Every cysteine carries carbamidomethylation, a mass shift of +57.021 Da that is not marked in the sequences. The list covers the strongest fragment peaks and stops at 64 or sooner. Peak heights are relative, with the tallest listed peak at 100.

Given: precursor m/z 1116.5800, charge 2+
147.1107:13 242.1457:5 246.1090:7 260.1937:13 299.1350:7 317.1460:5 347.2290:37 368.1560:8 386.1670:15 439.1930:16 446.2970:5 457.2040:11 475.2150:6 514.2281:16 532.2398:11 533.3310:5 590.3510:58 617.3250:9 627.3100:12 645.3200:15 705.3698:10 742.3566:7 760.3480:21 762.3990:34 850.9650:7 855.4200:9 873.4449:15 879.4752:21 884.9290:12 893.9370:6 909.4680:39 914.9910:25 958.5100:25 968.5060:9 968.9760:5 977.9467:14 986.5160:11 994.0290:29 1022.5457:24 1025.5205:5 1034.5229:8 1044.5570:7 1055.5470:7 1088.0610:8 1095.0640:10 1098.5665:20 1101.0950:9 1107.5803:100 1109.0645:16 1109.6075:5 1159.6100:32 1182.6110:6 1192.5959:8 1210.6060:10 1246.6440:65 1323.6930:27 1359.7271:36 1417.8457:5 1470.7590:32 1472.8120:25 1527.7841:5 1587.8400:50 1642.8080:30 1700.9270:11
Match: SGTASAGIDLLSHLFGDGSVSLK
Match confidence: 99%
Cleavages seen: 21 of 22
Protein's organism: Toxoplasma gondii
Neutral mass: 2231.145 Da
Order not shown by the fragments: S1-G2
Fragment ions:
147.1107  y1 +K
260.1937  y2 +L
347.2290  y3 +S
446.2970  y4 +V
533.3310  y5 +S
590.3510  y6 +G
762.3990  y8 +GD
909.4680  y9 +F
1022.5457  y10 +L
1159.6100  y11 +H
1246.6440  y12 +S
1359.7271  y13 +L
1472.8120  y14 +L
1587.8400  y15 +D
1700.9270  y16 +I
850.9650  y16^2
879.4752  y17^2 +G
914.9910  y18^2 +A
958.5100  y19^2 +S
994.0290  y20^2 +A
1044.5570  y21^2 +T
246.1090  b3 +SGT
317.1460  b4 +A
475.2150  b6 +SA
532.2398  b7 +G
645.3200  b8 +I
760.3480  b9 +D
986.5160  b11 +LL
1210.6060  b13 +SH
1323.6930  b14 +L
1470.7590  b15 +F
1527.7841  b16 +G
1642.8080  b17 +D
893.9370  b19^2 +GS
299.1350  b4-18
386.1670  b5-18
457.2040  b6-18
514.2281  b7-18
627.3100  b8-18
855.4200  b10-18
968.5060  b11-18
1055.5470  b12-18
1192.5959  b13-18
884.9290  b19-18^2
1034.5229  b22-18^2
617.3250  a8
1182.6110  a13
1107.5803  parent-18^2

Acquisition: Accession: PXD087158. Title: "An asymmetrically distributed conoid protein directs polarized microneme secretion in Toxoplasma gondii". Sample: Toxoplasma gondii ME49. Digestion: trypsin.